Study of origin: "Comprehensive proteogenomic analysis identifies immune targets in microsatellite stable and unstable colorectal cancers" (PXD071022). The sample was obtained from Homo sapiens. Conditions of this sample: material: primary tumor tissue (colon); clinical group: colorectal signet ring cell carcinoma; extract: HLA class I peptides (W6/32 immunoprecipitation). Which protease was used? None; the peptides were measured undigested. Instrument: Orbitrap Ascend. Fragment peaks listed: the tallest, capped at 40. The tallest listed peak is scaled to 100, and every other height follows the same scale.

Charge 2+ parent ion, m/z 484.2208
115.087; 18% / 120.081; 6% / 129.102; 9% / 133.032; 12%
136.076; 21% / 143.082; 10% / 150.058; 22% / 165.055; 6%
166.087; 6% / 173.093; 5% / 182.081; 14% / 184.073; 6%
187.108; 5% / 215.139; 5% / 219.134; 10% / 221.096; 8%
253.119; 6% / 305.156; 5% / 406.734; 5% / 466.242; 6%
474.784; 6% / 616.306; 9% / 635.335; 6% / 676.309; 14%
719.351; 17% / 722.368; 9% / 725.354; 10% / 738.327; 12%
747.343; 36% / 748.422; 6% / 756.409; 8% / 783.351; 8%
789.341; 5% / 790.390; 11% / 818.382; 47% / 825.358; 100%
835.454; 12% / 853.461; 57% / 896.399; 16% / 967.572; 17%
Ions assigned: 150.058 (y1 +M); 221.096 (y2 +A); 738.327 (y6); 825.358 (y7 +S); 896.399 (y8 +A); 143.082 (b2 +AA); 616.306 (b6); 747.343 (b7 +M); 818.382 (b8 +A); 115.087 (a2); 719.351 (a7); 790.390 (a8)
Top candidate: AASTREMAM
Probability: 0.99
PTMs: none | Precursor mass error: +0.8 ppm | Backbone bonds with an ion: 6 of 8 | Protein match: Inositol monophosphatase 2 (IMPA2, O14732) | Precursor neutral mass: 966.427 Da | Order not shown by the fragments: T4-E6